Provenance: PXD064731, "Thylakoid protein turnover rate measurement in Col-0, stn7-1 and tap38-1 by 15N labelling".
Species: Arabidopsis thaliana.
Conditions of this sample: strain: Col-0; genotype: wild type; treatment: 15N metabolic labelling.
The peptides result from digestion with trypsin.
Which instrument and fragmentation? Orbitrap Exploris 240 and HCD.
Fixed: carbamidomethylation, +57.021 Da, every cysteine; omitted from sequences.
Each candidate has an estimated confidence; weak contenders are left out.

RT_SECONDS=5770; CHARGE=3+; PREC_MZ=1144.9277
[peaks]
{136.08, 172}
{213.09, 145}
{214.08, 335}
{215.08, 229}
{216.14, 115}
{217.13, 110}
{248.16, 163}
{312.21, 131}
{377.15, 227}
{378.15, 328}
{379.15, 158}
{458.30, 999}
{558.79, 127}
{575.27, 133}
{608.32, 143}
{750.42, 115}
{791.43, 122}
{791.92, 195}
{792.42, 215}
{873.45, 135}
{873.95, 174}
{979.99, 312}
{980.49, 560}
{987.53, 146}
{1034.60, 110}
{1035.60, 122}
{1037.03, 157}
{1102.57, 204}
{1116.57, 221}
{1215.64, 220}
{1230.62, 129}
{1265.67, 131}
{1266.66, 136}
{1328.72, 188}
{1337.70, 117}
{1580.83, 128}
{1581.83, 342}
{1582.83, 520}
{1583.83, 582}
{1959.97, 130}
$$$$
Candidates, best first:
1) GRPFSETLVEVLYNINEQLQTDDVDVPLTK (90%)
Modifications: none
Molecular formula: C152H242N38O52
Calculated mass: 3431.7460 Da
Precursor mass error: +4.4 ppm
Intensity explained: 32%
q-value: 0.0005
Order not fixed by the main ion series: G1-V9, Y13-L19, T21-V26, P27-L28, T29-K30
Assigned peaks:
- 458.30: y4
- 1116.57: b10
- 1215.64: b11
- 1102.57: y10
- 1328.72: b12
- 136.08: immonium Y
- 248.16: y2
- 1037.03: b18-NH3++
- 987.53: b9
- 608.32: b11++
- 1230.62: y11
- 558.79: b10++